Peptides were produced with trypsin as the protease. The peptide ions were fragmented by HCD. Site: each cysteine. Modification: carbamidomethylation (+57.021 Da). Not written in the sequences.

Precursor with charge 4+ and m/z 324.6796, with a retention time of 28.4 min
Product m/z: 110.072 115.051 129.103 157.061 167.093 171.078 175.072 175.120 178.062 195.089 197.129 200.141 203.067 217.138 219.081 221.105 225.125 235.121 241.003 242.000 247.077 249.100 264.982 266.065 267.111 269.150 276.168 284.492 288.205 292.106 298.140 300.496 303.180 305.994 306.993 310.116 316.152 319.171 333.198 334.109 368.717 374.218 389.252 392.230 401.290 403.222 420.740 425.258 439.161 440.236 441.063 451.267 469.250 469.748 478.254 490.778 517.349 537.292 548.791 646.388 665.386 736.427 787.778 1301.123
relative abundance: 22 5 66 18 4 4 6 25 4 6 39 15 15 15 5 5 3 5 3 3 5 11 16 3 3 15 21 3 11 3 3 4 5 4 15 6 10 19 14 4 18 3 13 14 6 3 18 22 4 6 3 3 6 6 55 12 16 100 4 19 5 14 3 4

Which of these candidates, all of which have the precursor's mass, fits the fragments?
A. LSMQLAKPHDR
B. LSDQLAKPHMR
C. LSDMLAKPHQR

LSDMLAKPHQR, option C. Tally of matched b and y ions: 1 for A, 3 for B and 12 for C.

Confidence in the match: 0.99
Fragment assignments:
y1: 175.120
y2: 303.180
y3: 440.236
y4: 537.292
y4 2+: 269.150
y5: 665.386
y5 2+: 333.198
y6: 736.427
y6 2+: 368.717
y7 2+: 425.258
y8 2+: 490.778
b3: 316.152
b3-H2O: 298.140
int(SDM): 334.109
immonium H: 110.072